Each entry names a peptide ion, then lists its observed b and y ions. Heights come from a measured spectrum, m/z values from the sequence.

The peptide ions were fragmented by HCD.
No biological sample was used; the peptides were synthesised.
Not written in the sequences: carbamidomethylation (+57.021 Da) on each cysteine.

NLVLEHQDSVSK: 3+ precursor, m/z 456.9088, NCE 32
147.1128 24 y1
228.1343 24 b2
234.1448 47 y2
327.2027 13 b3
333.2133 3 y3
400.6985 82 y7^2+
420.2453 20 y4
465.2198 28 y8^2+
521.7618 100 y9^2+
535.2722 32 y5
571.2960 62 y10^2+
627.8381 5 y11^2+
663.3308 26 y6
800.3897 36 y7
929.4323 28 y8
1042.5164 7 y9

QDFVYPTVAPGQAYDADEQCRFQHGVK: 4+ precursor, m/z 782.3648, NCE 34
147.1128 29 y1
244.0928 26 b2
246.1812 6 y2
303.2027 32 y3
391.1612 38 b3
440.2616 22 y4
490.2296 43 b4
580.2931 6 y9^2+
644.8144 20 y10^2+
651.2953 6 y16^3+
653.2930 40 b5
702.3279 6 y11^2+
702.6534 12 y18^3+
715.3886 8 y6
737.8464 43 y12^2+
795.3599 38 y13^2+
851.3934 15 b7
876.8915 46 y14^2+
912.4101 65 y15^2+
950.4618 9 b8
976.4394 20 y16^2+
1004.9501 51 y17^2+
1021.4989 9 b9
1031.5204 15 y8
1053.4766 100 y18^2+
1088.9951 18 y19^2+
1138.5293 6 y20^2+
1288.6215 14 y10
1403.6484 6 y11
1474.6855 12 y12
1589.7125 8 y13
1752.7759 6 y14
1823.8130 6 y15

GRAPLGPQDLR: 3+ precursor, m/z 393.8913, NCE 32
175.1190 20 y1
191.6135 3 b4^2+
214.1299 16 b2
276.6663 2 b6^2+
285.1670 69 b3
288.2030 100 y2
314.6743 35 y5^2+
325.1927 1 b7^2+
343.1850 3 y6^2+
382.2197 8 b4
403.2299 28 y3
495.3038 21 b5
531.2885 44 y4
552.3253 66 b6
628.3413 25 y5
685.3628 23 y6
798.4468 1 y7

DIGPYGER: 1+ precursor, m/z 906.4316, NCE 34
175.1190 28 y1
286.1397 3 b3
304.1616 1 y2
361.1830 4 y3
383.1925 2 b4
546.2559 3 b5
603.2773 2 b6
621.2991 5 y5
678.3206 8 y6
732.3199 2 b7
791.4046 100 y7

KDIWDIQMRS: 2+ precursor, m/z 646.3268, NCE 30
244.1292 44 b2
262.1510 8 y2
357.2133 52 b3
393.1915 12 y3
521.2501 28 y4
543.2925 12 b4
593.8055 12 b9^2+
634.3341 68 y5
658.3195 20 b5
749.3610 76 y6
771.4036 4 b6
935.4404 100 y7
1048.5244 52 y8
1163.5514 68 y9

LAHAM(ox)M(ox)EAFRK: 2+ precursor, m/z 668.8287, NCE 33
147.1128 7 y1
185.1284 6 b2
322.1874 92 b3
393.2245 27 b4
450.2823 8 y3
521.3195 14 y4
540.2599 8 b5
576.7681 100 y9^2+
595.7759 13 b10^2+
612.2866 25 y10^2+
650.3621 6 y5
797.3975 11 y6
944.4329 13 y7
1015.4700 23 y8

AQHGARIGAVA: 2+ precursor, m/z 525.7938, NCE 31
189.1234 6 y2
200.1030 15 b2
337.1619 14 b3
394.1833 2 b4
396.2172 3 b8^2+
426.2459 100 y9^2+
431.7357 24 b9^2+
481.2700 34 b10^2+
490.2752 2 y10^2+
586.3671 2 y6
657.4042 4 y7
714.4257 45 y8
791.4271 2 b8
851.4846 40 y9
862.4642 8 b9